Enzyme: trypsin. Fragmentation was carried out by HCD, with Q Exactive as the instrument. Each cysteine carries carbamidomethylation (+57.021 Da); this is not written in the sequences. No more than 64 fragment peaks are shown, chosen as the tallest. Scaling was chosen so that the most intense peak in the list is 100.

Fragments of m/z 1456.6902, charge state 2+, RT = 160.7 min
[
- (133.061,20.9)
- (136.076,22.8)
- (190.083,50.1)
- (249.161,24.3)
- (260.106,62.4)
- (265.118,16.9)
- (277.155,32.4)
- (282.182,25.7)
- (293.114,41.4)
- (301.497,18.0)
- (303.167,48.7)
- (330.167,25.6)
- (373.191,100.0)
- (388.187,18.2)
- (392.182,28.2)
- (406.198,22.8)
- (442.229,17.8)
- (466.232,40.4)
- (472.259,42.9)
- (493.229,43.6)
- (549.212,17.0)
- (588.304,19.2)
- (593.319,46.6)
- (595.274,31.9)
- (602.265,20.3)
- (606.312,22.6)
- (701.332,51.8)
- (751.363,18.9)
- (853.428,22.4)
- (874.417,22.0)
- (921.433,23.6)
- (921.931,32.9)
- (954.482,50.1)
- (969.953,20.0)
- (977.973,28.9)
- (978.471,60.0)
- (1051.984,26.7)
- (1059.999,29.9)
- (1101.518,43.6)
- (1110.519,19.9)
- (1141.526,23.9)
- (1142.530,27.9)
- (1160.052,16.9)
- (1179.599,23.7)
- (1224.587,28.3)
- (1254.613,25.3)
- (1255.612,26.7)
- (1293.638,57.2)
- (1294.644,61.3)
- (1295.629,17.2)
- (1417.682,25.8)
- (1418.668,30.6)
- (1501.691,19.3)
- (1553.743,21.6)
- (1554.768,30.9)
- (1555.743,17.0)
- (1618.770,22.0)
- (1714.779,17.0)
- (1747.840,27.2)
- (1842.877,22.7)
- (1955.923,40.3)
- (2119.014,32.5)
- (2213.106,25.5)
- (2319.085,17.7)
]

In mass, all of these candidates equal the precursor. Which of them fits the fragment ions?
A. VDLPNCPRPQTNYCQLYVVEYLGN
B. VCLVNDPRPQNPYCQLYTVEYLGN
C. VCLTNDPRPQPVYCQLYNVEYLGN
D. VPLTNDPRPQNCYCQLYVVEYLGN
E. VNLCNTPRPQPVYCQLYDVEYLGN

Option: B; peptide: VCLVNDPRPQNPYCQLYTVEYLGN.

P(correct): 99%
Assigned peaks: 133.061 is y1 | 136.076 is Imm-Y | 190.083 is y2 | 260.106 is b2 | 303.167 is y3 | 330.167 is int TVE | 373.191 is b3 | 388.187 is int EYL-H2O | 392.182 is int VEY | 406.198 is int EYL | 442.229 is int LVND | 466.232 is y4 | 472.259 is b4 | 493.229 is int YTVE | 549.212 is int PYCQ | 593.319 is int PRPQN | 595.274 is y5 | 701.332 is b6 | 921.433 is b15 2+ | 921.931 is b15 2+ isotope | 954.482 is b8 | 977.973 is b16 2+ | 978.471 is b16 2+ isotope | 1101.518 is b18-NH3 2+ | 1179.599 is b10 | 1293.638 is b11 | 1294.644 is b11 isotope | 1553.743 is b13